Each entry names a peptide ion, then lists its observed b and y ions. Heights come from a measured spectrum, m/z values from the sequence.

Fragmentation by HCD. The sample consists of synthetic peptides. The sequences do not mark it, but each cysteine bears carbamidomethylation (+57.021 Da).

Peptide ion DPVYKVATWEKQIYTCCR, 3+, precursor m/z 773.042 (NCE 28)
mz 175.119 int 26 ann y1
mz 213.087 int 22 ann b2
mz 312.155 int 52 ann b3
mz 335.150 int 7 ann y2
mz 475.219 int 13 ann b4
mz 495.180 int 7 ann y3
mz 564.768 int 17 ann y8++
mz 595.298 int 6 ann b10++
mz 596.228 int 35 ann y4
mz 603.314 int 6 ann b5
mz 629.289 int 11 ann y9++
mz 659.346 int 12 ann b11++
mz 723.375 int 24 ann b12++
mz 759.291 int 100 ann y5
mz 779.917 int 20 ann b13++
mz 808.371 int 31 ann y12++
mz 857.906 int 53 ann y13++
mz 872.375 int 66 ann y6
mz 874.467 int 10 ann b8
mz 921.953 int 53 ann y14++
mz 1000.434 int 47 ann y7
mz 1003.485 int 88 ann y15++
mz 1053.019 int 15 ann y16++
mz 1128.529 int 13 ann y8
mz 1189.589 int 8 ann b10

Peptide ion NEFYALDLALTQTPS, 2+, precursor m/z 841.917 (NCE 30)
mz 203.103 int 100 ann y2
mz 244.093 int 22 ann b2
mz 304.150 int 18 ann y3
mz 391.161 int 23 ann b3
mz 432.209 int 1 ann y4
mz 533.257 int 2 ann y5
mz 554.225 int 4 ann b4
mz 625.262 int 8 ann b5
mz 738.346 int 4 ann b6
mz 853.373 int 7 ann b7
mz 966.457 int 4 ann b8
mz 1037.494 int 9 ann b9
mz 1150.578 int 2 ann b10
mz 1251.626 int 1 ann b11

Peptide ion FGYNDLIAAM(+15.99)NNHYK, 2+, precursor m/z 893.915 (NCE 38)
mz 147.113 int 41 ann y1
mz 205.097 int 71 ann b2
mz 310.176 int 34 ann y2
mz 368.160 int 25 ann b3
mz 447.235 int 100 ann y3
mz 482.203 int 37 ann b4
mz 561.278 int 44 ann y4
mz 597.230 int 30 ann b5
mz 675.321 int 32 ann y5
mz 822.356 int 27 ann y6
mz 893.393 int 36 ann y7
mz 964.431 int 85 ann y8
mz 1077.515 int 44 ann y9

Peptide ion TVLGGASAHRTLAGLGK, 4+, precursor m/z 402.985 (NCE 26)
mz 147.113 int 3 ann y1
mz 201.123 int 17 ann b2
mz 204.134 int 6 ann y2
mz 314.207 int 1 ann b3
mz 317.218 int 1 ann y3
mz 318.194 int 1 ann y9+++
mz 341.873 int 1 ann y10+++
mz 370.884 int 2 ann y11+++
mz 374.240 int 3 ann y4
mz 394.563 int 3 ann y12+++
mz 397.711 int 1 ann b9++
mz 408.259 int 1 ann y8++
mz 413.570 int 6 ann y13+++
mz 432.577 int 15 ann y14+++
mz 445.277 int 3 ann y5
mz 469.269 int 1 ann b15+++
mz 470.272 int 13 ann y15+++
mz 475.762 int 1 ann b10++
mz 476.788 int 5 ann y9++
mz 512.307 int 5 ann y10++
mz 526.286 int 1 ann b11++
mz 555.823 int 17 ann y11++
mz 558.361 int 1 ann y6
mz 591.341 int 7 ann y12++
mz 619.852 int 27 ann y13++
mz 648.363 int 100 ann y14++
mz 659.409 int 1 ann y7
mz 704.905 int 2 ann y15++
mz 794.416 int 1 ann b9
mz 815.510 int 1 ann y8
mz 952.569 int 1 ann y9
mz 1110.638 int 1 ann y11

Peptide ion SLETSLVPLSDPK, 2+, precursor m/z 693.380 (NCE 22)
mz 147.113 int 1 ann y1
mz 201.123 int 29 ann b2
mz 244.166 int 15 ann y2
mz 330.166 int 19 ann b3
mz 359.193 int 4 ann y3
mz 431.214 int 14 ann b4
mz 446.225 int 3 ann y4
mz 478.277 int 1 ann y9++
mz 518.246 int 8 ann b5
mz 528.800 int 1 ann y10++
mz 559.309 int 1 ann y5
mz 593.322 int 13 ann y11++
mz 631.330 int 16 ann b6
mz 649.864 int 1 ann y12++
mz 656.361 int 100 ann y6
mz 730.398 int 25 ann b7
mz 755.430 int 46 ann y7
mz 827.451 int 1 ann b8
mz 868.514 int 20 ann y8
mz 940.535 int 1 ann b9
mz 955.546 int 20 ann y9
mz 1027.567 int 1 ann b10
mz 1056.594 int 23 ann y10
mz 1142.594 int 2 ann b11
mz 1185.636 int 11 ann y11
mz 1239.647 int 1 ann b12